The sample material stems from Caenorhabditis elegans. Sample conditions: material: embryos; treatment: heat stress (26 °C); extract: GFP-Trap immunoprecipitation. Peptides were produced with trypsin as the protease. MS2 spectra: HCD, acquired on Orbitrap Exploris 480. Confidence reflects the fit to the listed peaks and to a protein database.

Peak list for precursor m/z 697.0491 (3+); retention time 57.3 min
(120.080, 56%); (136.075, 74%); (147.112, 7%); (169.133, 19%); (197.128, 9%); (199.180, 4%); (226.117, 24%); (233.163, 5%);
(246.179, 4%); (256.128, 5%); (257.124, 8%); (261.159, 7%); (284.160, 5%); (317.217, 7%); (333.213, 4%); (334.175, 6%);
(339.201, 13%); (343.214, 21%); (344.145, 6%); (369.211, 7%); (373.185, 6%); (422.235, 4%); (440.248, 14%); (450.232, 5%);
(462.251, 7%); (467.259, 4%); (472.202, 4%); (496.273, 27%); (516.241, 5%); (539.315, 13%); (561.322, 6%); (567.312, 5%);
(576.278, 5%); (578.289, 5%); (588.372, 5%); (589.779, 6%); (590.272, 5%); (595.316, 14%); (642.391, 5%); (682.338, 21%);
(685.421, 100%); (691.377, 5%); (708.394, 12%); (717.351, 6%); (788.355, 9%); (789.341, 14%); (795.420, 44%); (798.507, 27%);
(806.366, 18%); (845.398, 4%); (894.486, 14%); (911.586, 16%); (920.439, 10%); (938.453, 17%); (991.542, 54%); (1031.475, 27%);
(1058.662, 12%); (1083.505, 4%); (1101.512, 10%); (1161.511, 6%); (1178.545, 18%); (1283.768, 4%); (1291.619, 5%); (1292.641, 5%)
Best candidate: LGYAGNTEPQFIIPSAIAVK
Reliability: 0.99
Not ruled out: none found
Elemental formula: C97H153N23O28
Theoretical neutral mass: 2088.1255 Da
Error: -0.0 ppm
Explained intensity: 59%
Bond coverage: 11 of 19
Taxon: Caenorhabditis elegans
Residues the ladder does not order: L1-Y3, A4-N6, T7-E8, P9-Q10, S15-I17
Peaks accounted for: y7 685.421, imm Y 136.075, imm F 120.080, b10 1031.475, y8 798.507, internal PQ 226.117, y7^2 343.214, b11 1178.545, b8 806.366, y9 911.586, b8-NH3 789.341, internal PSAIA 440.248, internal PSAIAV 539.315, y10 1058.662, b8-H2O 788.355, internal IPSA 369.211, y1 147.112, y3 317.217, internal FI 261.159, b3 334.175, internal PQF 373.185, b11-NH3 1161.511, b12 1291.619, internal FI-CO 233.163, y12^2 642.391, y6 588.372, internal PSA 256.128, prec-NH3^3 691.377, b6 576.278, y2 246.179, y12 1283.768